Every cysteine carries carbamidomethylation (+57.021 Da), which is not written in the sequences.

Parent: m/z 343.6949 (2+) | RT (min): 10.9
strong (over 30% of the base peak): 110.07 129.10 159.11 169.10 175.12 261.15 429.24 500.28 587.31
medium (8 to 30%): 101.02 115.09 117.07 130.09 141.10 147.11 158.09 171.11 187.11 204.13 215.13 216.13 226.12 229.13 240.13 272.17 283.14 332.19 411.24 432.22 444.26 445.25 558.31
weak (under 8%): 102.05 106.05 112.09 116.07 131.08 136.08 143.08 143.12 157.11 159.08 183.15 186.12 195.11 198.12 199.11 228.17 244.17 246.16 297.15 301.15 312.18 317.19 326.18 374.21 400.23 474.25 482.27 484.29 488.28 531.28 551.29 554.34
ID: VSAPAGGK
Confidence: firm, 99%
Molecular formula: C29H51N9O10 | Precursor error: -0.9 ppm | Protein's organism: Homo sapiens | Observed mass: 685.375 Da | Residues the ladder does not order: none
Marked peaks: y5+ 429.24 | y1-H2O+ 129.10 | y7+ 587.31 | b2-H2O+ 169.10 | y6+ 500.28 | y3+ 261.15 | a2+ 159.11 | b2+ 187.11 | y4+ 332.19 | y5++ 215.13 | y2+ 204.13 | b3-H2O+ 240.13 | y1+ 147.11 | internal PAG 226.12 | internal PAGG 283.14 | y1-NH3+ 130.09 | y2-H2O+ 186.12 | internal APAG 297.15 | internal SA 159.08 | internal SA-CO 131.08

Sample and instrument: The sample comes from Homo sapiens. Recorded for this sample: run type: fraction series; strain: MHCC97H; material: cells; health: hepatocellular carcinoma; method: Q Exactive, data-dependent LC-MS/MS. Fragmented using HCD.